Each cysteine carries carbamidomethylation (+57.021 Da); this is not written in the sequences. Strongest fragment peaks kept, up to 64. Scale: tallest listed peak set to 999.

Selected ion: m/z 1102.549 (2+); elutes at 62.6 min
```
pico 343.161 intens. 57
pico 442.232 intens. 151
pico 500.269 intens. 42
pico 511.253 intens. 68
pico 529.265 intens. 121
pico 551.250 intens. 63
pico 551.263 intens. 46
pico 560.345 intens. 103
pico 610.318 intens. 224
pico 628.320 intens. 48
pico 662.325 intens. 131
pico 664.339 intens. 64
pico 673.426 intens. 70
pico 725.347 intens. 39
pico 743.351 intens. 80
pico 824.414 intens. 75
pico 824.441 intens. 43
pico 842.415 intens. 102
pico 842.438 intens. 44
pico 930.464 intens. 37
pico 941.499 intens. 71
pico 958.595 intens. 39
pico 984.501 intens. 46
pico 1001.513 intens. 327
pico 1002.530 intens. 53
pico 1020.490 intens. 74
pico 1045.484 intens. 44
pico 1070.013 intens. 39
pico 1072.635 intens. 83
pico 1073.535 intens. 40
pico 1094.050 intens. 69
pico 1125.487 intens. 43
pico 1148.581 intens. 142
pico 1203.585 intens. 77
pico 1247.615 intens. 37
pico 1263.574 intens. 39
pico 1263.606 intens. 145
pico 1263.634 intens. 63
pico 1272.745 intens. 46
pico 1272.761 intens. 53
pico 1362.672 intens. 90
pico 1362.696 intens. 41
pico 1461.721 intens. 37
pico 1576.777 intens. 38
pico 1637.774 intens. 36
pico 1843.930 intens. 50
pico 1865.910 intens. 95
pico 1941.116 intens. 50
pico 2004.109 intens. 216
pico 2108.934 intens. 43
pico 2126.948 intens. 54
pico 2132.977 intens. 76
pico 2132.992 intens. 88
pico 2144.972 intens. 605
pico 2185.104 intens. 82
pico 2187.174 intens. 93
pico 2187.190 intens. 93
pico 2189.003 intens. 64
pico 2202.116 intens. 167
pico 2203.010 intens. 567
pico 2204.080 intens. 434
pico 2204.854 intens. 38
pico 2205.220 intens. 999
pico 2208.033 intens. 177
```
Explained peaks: y6 (662.325), y9 +PEL (1001.513), y10 +F (1148.581), y11 +D (1263.606), y12 +V (1362.672), y13 +V (1461.721), y14 +D (1576.777), b3 +DNI (343.161), b4 +V (442.232), b5 +S (529.265), b6 +V (628.320), b7 +D (743.351), b8 +V (842.415), b9 +V (941.499), b11 +DF (1203.585), y9-NH3 (984.501), y17-H2O (1843.930), b5-H2O (511.253), b6-H2O (610.318), b7-H2O (725.347), b8-H2O (824.414), precursor-NH3^2 (1094.050), precursor (2204.080)
Proposed peptide: DNIVSVDVVDFPELGMEAVR
Probability correct: 0.99
Other possibilities: none close
Explained intensity: 36%
Measured neutral mass: 2203.083 Da
Order not fixed by the main ion series: D1-I3, P12-L14, G15-R20
Likely also present: TVVGSFNDITVNTAIISNIVK, 2+, precursor 1103.11. Ions: y6 (673.426), y9 (958.595), y10 (1072.635), y12 (1272.745)

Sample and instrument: The analysed material came from Chryseobacterium nematophagum. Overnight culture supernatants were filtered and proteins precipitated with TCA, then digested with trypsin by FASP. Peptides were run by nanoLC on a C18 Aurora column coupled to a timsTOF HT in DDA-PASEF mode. Proteins were subjected to digestion with trypsin. Instrument for these spectra: timsTOF HT.